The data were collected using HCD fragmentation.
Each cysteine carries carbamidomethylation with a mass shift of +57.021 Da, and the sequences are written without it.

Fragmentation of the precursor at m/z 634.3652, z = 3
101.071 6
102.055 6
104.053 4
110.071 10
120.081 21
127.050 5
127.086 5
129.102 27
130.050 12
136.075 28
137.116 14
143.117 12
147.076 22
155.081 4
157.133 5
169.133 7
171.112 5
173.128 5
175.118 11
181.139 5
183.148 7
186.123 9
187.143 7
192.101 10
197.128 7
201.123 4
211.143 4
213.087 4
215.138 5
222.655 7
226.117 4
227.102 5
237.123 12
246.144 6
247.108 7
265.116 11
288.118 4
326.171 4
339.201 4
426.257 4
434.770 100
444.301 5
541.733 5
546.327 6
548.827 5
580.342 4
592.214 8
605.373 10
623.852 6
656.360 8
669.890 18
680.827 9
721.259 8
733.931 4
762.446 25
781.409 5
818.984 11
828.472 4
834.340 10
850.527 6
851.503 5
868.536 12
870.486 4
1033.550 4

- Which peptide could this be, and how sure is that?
  * YTIGKEIIDPVLDRIR, 99%

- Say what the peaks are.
  102.06 immonium E | 136.08 immonium Y | 143.12 internal IG-CO | 169.13 internal PV-CO | 171.11 internal IG | 175.12 y1 | 186.12 internal GK | 187.14 internal TI-CO | 197.13 internal PV | 213.09 internal DP | 215.14 internal TI | 222.66 y3^2 | 237.12 a2 | 247.11 b2-H2O | 265.12 b2 | 326.17 internal IDP | 426.26 y7-NH3^2 | 434.77 y7^2 | 444.30 y3 | 546.33 y14^3 | 548.83 y9^2 | 605.37 y10^2 | 669.89 y11^2 | 733.93 y12^2 | 762.45 y13^2 | 818.98 y14^2 | 850.53 y7-H2O | 851.50 y7-NH3 | 868.54 y7 | 1033.55 b9